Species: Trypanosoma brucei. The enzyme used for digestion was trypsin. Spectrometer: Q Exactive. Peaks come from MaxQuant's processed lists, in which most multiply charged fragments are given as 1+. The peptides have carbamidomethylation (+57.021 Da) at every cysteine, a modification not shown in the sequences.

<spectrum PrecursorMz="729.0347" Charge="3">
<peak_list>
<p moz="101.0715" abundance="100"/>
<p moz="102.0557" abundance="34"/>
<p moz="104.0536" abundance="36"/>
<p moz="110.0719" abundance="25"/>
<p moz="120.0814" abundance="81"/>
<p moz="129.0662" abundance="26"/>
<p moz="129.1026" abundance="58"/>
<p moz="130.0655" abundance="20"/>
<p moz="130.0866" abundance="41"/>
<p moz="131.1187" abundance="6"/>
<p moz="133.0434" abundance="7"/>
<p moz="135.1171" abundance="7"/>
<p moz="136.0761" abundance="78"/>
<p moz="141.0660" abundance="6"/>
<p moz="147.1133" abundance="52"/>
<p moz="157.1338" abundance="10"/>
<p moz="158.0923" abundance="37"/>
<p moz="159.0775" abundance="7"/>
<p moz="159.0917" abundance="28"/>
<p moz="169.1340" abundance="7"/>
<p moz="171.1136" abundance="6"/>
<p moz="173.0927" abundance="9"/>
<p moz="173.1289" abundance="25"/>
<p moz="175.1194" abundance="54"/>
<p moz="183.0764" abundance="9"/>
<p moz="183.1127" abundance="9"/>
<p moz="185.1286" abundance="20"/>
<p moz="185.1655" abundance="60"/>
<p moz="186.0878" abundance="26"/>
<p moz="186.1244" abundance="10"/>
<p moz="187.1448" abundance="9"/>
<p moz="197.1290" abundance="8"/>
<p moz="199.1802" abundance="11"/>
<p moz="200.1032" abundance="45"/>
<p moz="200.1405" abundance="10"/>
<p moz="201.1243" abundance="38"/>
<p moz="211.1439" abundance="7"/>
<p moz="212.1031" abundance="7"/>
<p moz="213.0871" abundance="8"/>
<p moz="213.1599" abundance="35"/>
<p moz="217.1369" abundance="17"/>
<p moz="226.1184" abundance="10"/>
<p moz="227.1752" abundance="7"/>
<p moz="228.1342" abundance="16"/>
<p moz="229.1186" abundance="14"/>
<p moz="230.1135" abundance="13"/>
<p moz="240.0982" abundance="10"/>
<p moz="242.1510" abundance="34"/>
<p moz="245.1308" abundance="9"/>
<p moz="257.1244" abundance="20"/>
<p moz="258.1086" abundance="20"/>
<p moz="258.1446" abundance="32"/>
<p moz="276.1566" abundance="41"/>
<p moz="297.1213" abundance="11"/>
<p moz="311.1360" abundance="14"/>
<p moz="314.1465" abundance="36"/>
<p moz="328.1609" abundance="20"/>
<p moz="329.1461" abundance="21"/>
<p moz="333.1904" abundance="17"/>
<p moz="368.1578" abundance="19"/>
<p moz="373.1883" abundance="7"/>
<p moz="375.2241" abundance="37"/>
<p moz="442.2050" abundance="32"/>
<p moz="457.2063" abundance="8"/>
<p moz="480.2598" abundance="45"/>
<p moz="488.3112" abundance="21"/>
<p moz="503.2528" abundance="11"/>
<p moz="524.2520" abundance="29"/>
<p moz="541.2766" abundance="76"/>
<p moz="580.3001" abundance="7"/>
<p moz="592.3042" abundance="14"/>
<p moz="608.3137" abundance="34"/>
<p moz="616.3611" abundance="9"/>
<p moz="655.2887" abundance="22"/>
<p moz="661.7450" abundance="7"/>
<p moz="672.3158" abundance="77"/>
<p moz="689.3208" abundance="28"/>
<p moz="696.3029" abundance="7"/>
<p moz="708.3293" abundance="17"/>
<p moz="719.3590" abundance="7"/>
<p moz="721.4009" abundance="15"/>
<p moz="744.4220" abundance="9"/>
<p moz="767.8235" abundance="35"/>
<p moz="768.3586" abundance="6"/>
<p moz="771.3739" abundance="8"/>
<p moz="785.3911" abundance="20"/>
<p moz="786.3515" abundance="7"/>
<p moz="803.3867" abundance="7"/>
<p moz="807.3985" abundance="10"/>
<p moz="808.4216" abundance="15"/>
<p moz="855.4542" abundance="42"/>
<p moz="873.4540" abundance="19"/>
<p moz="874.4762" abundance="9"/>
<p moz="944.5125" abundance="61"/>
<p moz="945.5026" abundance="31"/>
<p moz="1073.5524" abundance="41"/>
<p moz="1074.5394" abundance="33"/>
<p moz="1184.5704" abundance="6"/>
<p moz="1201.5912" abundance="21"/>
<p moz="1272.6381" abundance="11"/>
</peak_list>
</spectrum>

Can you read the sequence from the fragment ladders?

Charge 3+ and m/z 729.0347 put the neutral mass of the precursor at 2184.082 Da.

In the y series, reading runs from the C-terminus and begins at water plus a proton (19.018):
y1 147.1133: +128.0955 = K
y2 276.1566: +129.0433 = E
y3 375.2241: +99.0675 = V
y4 488.3112: +113.0871 = L/I
y5 616.3611: +128.0499 = Q
y6 744.4220: +128.0609 = Q
y7 873.4540: +129.0320 = a mass that would fit E
y9 1073.5524: +200.0984 = a gap, perhaps A + E, or L/I + S, or T + V
y10 1201.5912: +128.0388 = Q
y11 1272.6381: +71.0469 = A
Whole peptide (MH+) minus the last y ion: 912.45 = a gap that this step does not resolve

b series from the N-terminal end, starting value H+ (1.007):
b2 186.0878: +185.0805 = a gap, perhaps A + N, or G + Q
b3 314.1465: +128.0587 = Q
b4 442.2050: +128.0585 = Q
b5 541.2766: +99.0716 = V
b6 672.3158: +131.0392 = M
b7 785.3911: +113.0753 = L/I

The complement of y 1272.6381 lies 128.07 from b 785.3911: Q

Together the steps give <185.0805>QQVMLQAQ<200.0984><129.0320>QQLVEK, with each open stretch written as its mass. L = Leu or Ile.

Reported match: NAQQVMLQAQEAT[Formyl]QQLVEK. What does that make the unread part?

NA weighs 185.080, for the gap of 185.0805.
EA weighs 200.080, for the gap of 200.0984.
T[Formyl] weighs 129.043, for the gap of 129.0320.
Calculated mass 2184.084 Da; observed 2184.082 Da.

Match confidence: 90%
Fragment matches:
101.0715 imm. Q
672.3158 b6
541.2766 b5
944.5125 y8
129.1026 y1-H2O
147.1133 y1
855.4542 y7-H2O
1073.5524 y9
276.1566 y2
130.0866 y1-NH3
158.0923 a2
375.2241 y3
104.0536 imm. M
314.1465 b3
102.0557 imm. E
258.1446 y2-H2O
442.2050 b4
524.2520 b5-NH3
186.0878 b2
655.2887 b6-NH3
329.1461 AQE internal
488.3112 y4
1201.5912 y10
328.1609 AQQ internal
130.0655 y2-NH3++
785.3911 b7
873.4540 y7
592.3042 y10-H2O++
311.1360 AQE-H2O internal
297.1213 b3-NH3
1272.6381 y11
744.4220 y6
616.3611 y5
457.2063 QAQE internal
373.1883 MLQ internal
768.3586 b7-NH3
1184.5704 y10-NH3